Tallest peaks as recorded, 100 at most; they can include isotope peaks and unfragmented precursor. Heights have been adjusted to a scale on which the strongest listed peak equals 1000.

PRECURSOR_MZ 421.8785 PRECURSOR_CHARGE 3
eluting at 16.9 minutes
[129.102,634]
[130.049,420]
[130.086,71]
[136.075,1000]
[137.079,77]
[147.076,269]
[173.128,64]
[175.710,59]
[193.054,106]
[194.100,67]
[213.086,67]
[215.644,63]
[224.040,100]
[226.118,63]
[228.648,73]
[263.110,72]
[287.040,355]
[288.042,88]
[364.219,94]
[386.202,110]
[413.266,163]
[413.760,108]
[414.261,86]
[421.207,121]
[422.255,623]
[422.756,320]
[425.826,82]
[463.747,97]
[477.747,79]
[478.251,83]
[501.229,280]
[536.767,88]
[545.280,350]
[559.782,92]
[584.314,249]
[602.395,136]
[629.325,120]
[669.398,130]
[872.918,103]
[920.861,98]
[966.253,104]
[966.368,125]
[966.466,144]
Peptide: KQEDKPDLYQ - confident, 99%
Precursor mass error: -0.5 ppm
Bonds covered: 5 of 9
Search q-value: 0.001
Species: Spironucleus salmonicida
Neutral mass: 1262.614 Da
Order not shown by the fragments: K1-E3, P6-L8
Peak labels: y1 at 147.076, b3 at 386.202, b4 at 501.229, b5 at 629.325, b8^2 at 477.747, y1-NH3 at 130.049, Imm-Y at 136.075, Imm-Y M+1 at 137.079, b8^2 M+1 at 478.251

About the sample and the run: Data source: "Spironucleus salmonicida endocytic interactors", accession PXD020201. The origin of the sample is Spironucleus salmonicida. Recorded for this sample: extract: native anti-HA co-immunoprecipitation eluate. The protein sample was treated with trypsin for digestion. Analysis was carried out on Orbitrap Fusion Lumos.